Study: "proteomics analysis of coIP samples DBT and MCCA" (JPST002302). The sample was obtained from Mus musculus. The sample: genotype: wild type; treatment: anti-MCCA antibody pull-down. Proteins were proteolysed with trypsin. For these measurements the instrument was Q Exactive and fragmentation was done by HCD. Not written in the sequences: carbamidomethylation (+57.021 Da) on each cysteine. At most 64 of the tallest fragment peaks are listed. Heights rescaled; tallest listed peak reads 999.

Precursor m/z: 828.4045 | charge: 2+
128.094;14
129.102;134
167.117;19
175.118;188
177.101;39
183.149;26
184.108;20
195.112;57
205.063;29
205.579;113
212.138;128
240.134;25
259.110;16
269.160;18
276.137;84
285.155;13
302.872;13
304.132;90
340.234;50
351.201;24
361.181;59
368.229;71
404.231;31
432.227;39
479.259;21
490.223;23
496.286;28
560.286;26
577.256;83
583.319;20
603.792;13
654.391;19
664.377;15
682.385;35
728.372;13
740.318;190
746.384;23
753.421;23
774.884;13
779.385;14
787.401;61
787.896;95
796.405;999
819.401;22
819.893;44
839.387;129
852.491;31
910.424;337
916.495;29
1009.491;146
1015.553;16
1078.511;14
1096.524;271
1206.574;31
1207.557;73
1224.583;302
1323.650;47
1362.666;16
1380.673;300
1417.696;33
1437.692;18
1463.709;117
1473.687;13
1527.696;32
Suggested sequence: KM[Oxidation]GVQSVAVYSEADR [high]
Modifications: oxidation on M2 | Calculated monoisotopic mass: 1654.7985 Da | Precursor error: -2.4 ppm | Matched intensity: 84% | Bond coverage: 13 of 14 | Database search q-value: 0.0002 | Species: Mus musculus | Residues whose order the peaks leave open: A13-D14
Interpreted peaks:
796.41  p-64^2
910.42  y8
1224.58  y11
1380.67  y13
1096.52  y10
740.32  y6
175.12  y1
1009.49  y9
839.39  y7
212.14  b2-64
1463.71  y14-64
304.13  internal M[Oxidation]GV
276.14  b2
577.26  y5
1207.56  y11-17
368.23  b4-64
361.18  y3
1323.65  y12
819.89  p-17^2
432.23  b4
682.39  b7-64
1417.70  b14-64
1527.70  y14
852.49  b9-64
1206.57  y11-18
404.23  a4
205.06  internal M[Oxidation]G
916.50  b9
496.29  b5-64
560.29  b5
490.22  y4
746.38  b7
753.42  b8-64
819.40  p-18^2
583.32  b6-64
269.16  b3-64
259.11  b2-17
1362.67  y13-18
1015.55  b10-64
1078.51  y10-18
285.16  internal GVQ
603.79  y11-18^2
728.37  b7-18